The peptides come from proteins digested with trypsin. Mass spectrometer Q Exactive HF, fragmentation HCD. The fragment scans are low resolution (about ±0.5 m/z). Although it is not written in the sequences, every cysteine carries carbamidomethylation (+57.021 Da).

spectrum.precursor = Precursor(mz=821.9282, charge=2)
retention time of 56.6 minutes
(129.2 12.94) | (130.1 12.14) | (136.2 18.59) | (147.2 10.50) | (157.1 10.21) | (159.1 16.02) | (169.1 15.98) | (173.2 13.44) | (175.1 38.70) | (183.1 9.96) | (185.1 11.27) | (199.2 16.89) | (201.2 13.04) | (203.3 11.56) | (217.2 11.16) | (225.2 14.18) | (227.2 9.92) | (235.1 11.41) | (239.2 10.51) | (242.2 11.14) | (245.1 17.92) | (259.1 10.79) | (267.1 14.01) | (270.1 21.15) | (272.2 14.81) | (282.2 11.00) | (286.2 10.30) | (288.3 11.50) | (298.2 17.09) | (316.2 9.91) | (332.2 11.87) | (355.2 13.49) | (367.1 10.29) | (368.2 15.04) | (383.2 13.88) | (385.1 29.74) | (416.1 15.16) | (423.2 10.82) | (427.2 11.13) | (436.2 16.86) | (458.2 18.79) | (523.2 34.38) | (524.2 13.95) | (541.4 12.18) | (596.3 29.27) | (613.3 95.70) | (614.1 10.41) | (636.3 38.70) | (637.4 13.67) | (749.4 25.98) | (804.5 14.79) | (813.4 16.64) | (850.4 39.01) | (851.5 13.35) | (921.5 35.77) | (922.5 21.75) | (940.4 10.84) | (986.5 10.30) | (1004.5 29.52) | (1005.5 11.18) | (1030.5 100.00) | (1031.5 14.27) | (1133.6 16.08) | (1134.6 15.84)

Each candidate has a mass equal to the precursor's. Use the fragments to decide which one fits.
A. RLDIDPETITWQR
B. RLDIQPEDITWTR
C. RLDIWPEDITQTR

A, peptide RLDIDPETITWQR. b and y ion matches: 8 for A, 4 for B and 4 for C.

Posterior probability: 99%
Fragment annotation: y(8) (1030.5); b(5) (613.3); y(1) (175.1); b(3) (385.1); b(5)-NH3 (596.3); b(2) (270.1); W immonium (159.1); b(3)-NH3 (368.2); y(6) (804.5); y(8) 13C (1031.5); a(2) (242.2); b(8) (940.4); y(2)-NH3 (286.2); b(3)-H2O (367.1); y(1)-H2O (157.1)